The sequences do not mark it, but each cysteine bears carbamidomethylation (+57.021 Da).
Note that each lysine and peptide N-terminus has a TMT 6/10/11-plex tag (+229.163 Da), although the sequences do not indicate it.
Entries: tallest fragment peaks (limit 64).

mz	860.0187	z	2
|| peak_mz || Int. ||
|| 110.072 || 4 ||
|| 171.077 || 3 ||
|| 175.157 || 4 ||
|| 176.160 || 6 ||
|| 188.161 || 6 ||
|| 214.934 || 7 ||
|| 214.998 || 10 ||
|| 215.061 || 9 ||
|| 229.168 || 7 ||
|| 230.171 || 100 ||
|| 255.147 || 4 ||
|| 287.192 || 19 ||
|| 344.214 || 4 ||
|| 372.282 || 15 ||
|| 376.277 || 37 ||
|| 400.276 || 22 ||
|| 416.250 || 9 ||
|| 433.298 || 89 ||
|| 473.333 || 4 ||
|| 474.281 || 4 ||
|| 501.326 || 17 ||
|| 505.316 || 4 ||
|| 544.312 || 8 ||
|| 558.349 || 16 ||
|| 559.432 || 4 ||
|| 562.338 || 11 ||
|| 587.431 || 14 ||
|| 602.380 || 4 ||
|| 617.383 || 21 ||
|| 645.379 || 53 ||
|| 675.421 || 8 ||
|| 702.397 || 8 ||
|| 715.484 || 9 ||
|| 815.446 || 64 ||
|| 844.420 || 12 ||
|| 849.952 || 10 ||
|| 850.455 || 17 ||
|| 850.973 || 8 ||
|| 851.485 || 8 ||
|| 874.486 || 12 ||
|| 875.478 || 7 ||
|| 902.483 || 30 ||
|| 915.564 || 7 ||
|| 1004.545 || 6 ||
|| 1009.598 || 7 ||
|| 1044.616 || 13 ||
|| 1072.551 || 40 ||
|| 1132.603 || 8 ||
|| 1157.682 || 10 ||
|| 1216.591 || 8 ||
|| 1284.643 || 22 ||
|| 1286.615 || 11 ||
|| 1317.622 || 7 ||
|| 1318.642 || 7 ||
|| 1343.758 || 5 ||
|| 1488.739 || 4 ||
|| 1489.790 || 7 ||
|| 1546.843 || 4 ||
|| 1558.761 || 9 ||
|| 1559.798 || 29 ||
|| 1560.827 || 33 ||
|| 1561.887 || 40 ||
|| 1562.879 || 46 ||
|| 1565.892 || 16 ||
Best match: KQAEEIGEK
How sure: 0.90
Not ruled out: none close
PTMs: only the fixed ones
Share of listed intensity explained: 23%
Measured neutral mass: 1718.023 Da
Order not shown by the fragments: A3-E4
Matched peaks:
ion	m/z
y1 +K	376.28
y2 +E	505.32
y3 +G	562.34
y4 +I	675.42
y7 +AEE	1004.55
y8 +Q	1132.60
b1 +K	587.43
b2 +Q	715.48
b4 +AE	915.56
b5 +E	1044.62
b6 +I	1157.68
b8 +GE	1343.76
a1	559.43
intact tag	230.17

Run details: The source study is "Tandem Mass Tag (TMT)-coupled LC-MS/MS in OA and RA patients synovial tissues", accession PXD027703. The origin of the sample is Homo sapiens. Sample details: run type: fraction series; material: synovial tissue; mixed groups: rheumatoid arthritis pools and osteoarthritis pools; extract: high pH reversed-phase peptide fraction. For digestion, trypsin was used. Tandem mass spectra were obtained on Q Exactive by means of HCD fragmentation.